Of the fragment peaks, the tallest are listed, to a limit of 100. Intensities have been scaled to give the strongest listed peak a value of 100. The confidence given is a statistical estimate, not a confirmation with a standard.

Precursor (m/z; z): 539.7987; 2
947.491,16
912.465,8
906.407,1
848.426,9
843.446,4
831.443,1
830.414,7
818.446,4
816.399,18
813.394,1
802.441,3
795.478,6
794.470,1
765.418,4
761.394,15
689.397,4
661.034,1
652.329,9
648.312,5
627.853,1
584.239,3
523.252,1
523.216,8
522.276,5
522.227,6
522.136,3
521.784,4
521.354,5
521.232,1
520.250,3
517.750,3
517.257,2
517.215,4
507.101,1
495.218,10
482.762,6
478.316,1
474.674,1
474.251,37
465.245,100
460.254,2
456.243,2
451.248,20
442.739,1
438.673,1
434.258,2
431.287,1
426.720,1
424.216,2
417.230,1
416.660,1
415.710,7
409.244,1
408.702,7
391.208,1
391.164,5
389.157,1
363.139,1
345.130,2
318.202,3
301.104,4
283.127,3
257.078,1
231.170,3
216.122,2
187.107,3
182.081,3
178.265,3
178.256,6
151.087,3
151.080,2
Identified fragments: {"y_2": 231.170, "y_3": 318.202, "y_4": 431.287, "b_3": 391.208, "b_4": 520.250, "b_5": 648.312, "b_6": 761.394, "b_7": 848.426, "b_8": 947.491, "b_8(2+)": 474.251, "b_7-H2O": 830.414, "b_7-H2O(2+)": 415.710, "b_8-H2O(2+)": 465.245, "int. SV": 187.107}
Peptide: RYAEQISVL - high
Chemical formula: C48H79N13O15 | Calculated mass: 1077.5819 Da | Share of listed intensity explained: 50% | Cleavages seen: 6 of 8 | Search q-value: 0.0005 | Observed mass: 1077.583 Da

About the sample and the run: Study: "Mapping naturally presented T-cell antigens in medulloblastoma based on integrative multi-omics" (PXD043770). The sample under study is from Homo sapiens. Experimental condition: material: brain tumor tissue; clinical group: medulloblastoma; extract: HLA class I immunoprecipitation (W6/32). Keep in mind that nobody digested this sample with a protease before measuring it. Data were collected with CID fragmentation on Orbitrap Fusion Lumos.